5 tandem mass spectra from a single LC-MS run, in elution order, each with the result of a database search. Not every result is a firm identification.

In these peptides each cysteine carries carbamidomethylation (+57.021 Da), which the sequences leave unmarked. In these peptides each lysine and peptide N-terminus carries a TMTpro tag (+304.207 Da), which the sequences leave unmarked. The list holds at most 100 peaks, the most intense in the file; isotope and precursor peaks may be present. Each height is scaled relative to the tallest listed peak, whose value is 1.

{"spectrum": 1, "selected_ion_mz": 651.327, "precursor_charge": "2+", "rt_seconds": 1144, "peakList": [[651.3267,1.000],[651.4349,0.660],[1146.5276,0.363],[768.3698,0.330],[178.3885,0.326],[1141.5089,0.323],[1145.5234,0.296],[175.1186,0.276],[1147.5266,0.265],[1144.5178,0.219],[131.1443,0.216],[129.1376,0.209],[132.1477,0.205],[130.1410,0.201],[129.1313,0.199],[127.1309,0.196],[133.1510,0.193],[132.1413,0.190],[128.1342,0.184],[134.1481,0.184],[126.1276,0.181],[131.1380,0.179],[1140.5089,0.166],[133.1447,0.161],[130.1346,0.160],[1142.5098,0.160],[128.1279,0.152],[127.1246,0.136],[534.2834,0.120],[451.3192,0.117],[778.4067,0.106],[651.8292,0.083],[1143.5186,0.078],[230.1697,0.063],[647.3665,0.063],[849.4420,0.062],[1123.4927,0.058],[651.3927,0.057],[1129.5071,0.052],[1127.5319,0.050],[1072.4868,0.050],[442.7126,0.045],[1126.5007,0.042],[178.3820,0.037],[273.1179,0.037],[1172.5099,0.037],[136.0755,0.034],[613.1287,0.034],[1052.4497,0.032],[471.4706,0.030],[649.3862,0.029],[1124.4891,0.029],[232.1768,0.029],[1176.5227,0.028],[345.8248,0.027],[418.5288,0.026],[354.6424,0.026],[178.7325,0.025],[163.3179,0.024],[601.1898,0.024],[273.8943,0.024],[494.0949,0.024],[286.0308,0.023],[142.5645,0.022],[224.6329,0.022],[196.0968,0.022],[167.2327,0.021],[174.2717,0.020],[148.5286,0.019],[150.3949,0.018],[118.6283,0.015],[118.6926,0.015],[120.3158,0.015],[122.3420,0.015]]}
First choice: GGDLMAYDR
Confidence: fairly confident
Cleavages seen: 5 of 8; Order not shown by the fragments: G1-D3, Y7-D8
Labelled peaks: y1 +R 175.1186 | y6 768.3698 | b3 +GGD 534.2834 | b4 +L 647.3665 | b5 +M 778.4067 | b6 +A 849.4420 | b8 +YD 1127.5319 | y2-17 273.1179 | prec^2+ 651.3267 | immonium Y 136.0755 | reporter ion 126.1276 | reporter ion 127.1246 | reporter ion 127.1309 | reporter ion 128.1279 | reporter ion 128.1342 | reporter ion 129.1313 | reporter ion 129.1376 | reporter ion 130.1346 | reporter ion 130.1410 | reporter ion 131.1380 | reporter ion 131.1443 | reporter ion 132.1413 | reporter ion 132.1477 | reporter ion 133.1447 | reporter ion 133.1510 | reporter ion 134.1481 | prec^2+ iso1 651.8292

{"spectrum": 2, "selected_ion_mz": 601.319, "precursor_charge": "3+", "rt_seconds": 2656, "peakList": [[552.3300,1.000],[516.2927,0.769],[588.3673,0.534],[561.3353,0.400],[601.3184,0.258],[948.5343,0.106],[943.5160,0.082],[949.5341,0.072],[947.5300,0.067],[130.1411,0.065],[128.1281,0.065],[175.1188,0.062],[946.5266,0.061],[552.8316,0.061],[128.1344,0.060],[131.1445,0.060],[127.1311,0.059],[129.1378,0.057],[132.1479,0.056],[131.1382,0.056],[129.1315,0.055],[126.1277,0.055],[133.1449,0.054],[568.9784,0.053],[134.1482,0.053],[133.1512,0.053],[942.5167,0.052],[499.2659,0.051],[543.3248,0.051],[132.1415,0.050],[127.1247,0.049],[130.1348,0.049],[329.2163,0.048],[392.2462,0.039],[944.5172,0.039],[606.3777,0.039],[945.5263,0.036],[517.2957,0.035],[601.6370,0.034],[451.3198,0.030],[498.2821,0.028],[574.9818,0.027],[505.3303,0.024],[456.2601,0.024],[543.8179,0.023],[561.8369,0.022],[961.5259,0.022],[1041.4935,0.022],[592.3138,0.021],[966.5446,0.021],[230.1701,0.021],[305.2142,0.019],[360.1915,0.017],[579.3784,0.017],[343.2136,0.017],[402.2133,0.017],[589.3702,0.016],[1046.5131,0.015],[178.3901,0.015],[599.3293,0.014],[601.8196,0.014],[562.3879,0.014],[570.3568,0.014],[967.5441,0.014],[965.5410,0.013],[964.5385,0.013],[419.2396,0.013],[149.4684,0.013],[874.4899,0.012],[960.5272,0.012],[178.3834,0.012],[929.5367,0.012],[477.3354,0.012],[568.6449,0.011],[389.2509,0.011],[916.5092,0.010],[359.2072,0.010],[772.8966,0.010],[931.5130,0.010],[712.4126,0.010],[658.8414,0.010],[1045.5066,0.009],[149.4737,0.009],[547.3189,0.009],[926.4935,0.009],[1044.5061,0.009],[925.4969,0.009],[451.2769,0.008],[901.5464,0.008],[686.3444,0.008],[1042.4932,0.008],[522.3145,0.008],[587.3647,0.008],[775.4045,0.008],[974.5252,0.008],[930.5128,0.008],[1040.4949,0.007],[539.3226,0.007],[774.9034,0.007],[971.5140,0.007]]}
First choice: none found

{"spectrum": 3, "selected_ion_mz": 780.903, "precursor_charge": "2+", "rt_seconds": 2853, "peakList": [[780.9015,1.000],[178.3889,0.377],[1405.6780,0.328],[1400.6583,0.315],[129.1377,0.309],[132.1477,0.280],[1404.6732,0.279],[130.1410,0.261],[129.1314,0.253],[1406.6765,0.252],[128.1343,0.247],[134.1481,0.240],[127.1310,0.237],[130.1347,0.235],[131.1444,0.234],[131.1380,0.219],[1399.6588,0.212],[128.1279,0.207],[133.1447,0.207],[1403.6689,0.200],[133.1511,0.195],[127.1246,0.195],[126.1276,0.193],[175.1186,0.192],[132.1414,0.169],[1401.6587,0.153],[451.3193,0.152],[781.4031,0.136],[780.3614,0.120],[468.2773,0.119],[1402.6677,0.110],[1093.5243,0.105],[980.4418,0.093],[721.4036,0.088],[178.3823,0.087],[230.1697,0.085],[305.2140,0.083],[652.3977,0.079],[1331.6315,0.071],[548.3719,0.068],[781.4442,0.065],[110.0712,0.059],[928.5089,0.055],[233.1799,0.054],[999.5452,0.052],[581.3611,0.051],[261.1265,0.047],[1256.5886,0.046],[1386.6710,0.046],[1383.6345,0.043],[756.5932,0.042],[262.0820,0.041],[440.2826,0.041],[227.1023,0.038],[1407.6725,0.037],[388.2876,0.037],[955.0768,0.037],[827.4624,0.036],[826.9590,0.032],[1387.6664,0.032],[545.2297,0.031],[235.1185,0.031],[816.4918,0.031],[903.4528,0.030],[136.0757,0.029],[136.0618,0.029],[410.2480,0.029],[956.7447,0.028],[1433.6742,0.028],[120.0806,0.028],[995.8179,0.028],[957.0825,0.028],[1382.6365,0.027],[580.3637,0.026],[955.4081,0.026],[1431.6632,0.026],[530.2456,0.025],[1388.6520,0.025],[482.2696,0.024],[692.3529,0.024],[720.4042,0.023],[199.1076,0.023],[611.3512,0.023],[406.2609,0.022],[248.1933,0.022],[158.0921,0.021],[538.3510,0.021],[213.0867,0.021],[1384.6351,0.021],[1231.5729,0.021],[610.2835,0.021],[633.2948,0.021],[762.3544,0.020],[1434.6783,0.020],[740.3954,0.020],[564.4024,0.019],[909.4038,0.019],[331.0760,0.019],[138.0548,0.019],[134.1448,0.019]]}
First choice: YLAEFATGNDR
Confidence: fairly confident
Cleavages seen: 6 of 10; Order not shown by the fragments: E4-F5, T7-D10
Labelled peaks: y1 +R 175.1186 | y6 633.2948 | y8 +EF 909.4038 | y9 +A 980.4418 | y10 +L 1093.5243 | b1 +Y 468.2773 | b2 +L 581.3611 | b3 +A 652.3977 | b5 +EF 928.5089 | b6 +A 999.5452 | b10 1386.6710 | y1-17 158.0921 | y5-17 545.2297 | y7-18 762.3544 | a1 440.2826 | prec^2+ 780.9015 | immonium F 120.0806 | immonium Y 136.0757 | tag ion 305.2140 | reporter ion 126.1276 | reporter ion 127.1246 | reporter ion 127.1310 | reporter ion 128.1279 | reporter ion 128.1343 | reporter ion 129.1314 | reporter ion 129.1377 | reporter ion 130.1347 | reporter ion 130.1410 | reporter ion 131.1380 | reporter ion 131.1444 | reporter ion 132.1414 | reporter ion 132.1477 | reporter ion 133.1447 | reporter ion 133.1511 | reporter ion 134.1448 | reporter ion 134.1481 | prec^2+ iso1 781.4031 | b10 iso1 1387.6664 | b10 iso2 1388.6520

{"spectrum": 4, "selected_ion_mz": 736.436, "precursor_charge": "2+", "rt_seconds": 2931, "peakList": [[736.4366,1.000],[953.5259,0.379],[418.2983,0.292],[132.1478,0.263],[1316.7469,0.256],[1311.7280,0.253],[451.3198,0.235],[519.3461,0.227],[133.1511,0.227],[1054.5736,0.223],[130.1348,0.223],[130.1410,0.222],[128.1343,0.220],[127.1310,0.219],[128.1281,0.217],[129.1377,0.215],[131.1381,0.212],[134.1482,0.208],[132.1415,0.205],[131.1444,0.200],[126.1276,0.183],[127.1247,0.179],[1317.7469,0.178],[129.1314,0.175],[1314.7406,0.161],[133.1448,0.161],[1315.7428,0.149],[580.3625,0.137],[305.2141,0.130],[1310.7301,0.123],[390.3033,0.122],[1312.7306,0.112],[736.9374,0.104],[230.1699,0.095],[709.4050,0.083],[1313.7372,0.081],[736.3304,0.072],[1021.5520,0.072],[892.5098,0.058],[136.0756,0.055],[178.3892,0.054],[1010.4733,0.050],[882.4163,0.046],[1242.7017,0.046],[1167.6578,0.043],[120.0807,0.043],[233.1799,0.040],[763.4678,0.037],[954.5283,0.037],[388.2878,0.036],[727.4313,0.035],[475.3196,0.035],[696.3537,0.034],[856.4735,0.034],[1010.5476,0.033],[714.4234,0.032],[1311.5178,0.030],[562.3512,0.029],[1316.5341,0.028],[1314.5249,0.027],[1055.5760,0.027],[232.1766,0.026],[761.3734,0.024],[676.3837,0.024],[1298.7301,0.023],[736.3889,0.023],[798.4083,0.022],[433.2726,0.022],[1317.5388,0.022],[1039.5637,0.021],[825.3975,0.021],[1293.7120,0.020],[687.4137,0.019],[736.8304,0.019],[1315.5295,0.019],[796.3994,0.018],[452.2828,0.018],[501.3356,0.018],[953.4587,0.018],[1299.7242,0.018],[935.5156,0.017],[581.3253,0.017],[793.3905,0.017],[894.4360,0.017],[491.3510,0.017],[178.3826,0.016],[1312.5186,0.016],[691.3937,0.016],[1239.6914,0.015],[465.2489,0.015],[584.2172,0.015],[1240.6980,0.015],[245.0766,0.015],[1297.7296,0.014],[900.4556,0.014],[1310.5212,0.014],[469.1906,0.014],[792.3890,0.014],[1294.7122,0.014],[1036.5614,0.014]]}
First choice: ITPFEEK
Confidence: fairly confident
Cleavages seen: 6 of 6; Order not shown by the fragments: none
Labelled peaks: y1 +K 451.3198 | y2 +E 580.3625 | y3 +E 709.4050 | y4 +F 856.4735 | y5 +P 953.5259 | y6 +T 1054.5736 | b1 +I 418.2983 | b2 +T 519.3461 | b4 +PF 763.4678 | b5 +E 892.5098 | b6 +E 1021.5520 | y2-18 562.3512 | y3-18 691.3937 | y5-18 935.5156 | y6-18 1036.5614 | b2-18 501.3356 | a1 390.3033 | a2 491.3510 | prec-18^2+ 727.4313 | prec^2+ 736.4366 | immonium F 120.0807 | tag ion 305.2141 | reporter ion 126.1276 | reporter ion 127.1247 | reporter ion 127.1310 | reporter ion 128.1281 | reporter ion 128.1343 | reporter ion 129.1314 | reporter ion 129.1377 | reporter ion 130.1348 | reporter ion 130.1410 | reporter ion 131.1381 | reporter ion 131.1444 | reporter ion 132.1415 | reporter ion 132.1478 | reporter ion 133.1448 | reporter ion 133.1511 | reporter ion 134.1482 | prec^2+ iso1 736.9374 | y5 iso1 954.5283 | y6 iso1 1055.5760

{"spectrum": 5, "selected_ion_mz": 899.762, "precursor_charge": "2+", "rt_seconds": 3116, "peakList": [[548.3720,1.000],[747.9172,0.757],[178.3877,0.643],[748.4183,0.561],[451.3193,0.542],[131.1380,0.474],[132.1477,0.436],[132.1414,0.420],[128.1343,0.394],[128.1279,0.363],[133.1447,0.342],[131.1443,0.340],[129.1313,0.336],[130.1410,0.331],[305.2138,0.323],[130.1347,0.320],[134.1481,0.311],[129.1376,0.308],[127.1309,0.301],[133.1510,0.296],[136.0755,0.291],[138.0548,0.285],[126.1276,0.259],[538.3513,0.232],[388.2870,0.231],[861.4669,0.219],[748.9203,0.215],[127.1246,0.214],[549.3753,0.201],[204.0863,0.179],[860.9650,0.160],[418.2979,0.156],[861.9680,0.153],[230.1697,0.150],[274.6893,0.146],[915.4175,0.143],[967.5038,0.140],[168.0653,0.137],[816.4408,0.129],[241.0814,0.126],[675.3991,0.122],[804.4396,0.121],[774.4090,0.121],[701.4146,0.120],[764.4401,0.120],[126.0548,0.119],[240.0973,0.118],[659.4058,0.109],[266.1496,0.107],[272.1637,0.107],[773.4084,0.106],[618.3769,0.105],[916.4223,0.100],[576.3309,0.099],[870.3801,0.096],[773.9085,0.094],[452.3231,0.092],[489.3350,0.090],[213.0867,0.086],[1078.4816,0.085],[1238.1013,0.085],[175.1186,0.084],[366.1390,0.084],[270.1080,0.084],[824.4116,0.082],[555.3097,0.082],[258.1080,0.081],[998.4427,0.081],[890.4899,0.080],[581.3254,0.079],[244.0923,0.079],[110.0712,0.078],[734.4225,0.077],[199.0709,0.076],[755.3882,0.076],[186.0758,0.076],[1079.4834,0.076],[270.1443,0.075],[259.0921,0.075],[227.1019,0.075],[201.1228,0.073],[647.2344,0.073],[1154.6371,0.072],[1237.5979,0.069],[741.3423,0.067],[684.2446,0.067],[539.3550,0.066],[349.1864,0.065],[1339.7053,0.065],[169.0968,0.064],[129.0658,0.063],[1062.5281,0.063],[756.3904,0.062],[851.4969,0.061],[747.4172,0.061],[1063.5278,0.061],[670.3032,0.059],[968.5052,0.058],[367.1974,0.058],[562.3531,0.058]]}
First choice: no peptide assigned

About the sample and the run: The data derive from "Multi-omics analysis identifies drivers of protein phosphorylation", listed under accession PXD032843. Biological source: Mus musculus. Recorded for this sample: strain: Collaborative Cross strains (mixed in multiplex); material: kidney; treatment: fasted 6 hours; extract: Fe-NTA phosphopeptide enrichment; multiplexed samples: male and female mice of 58 Collaborative Cross strains plus pooled reference. The digestion used trypsin. Spectra were acquired by HCD fragmentation.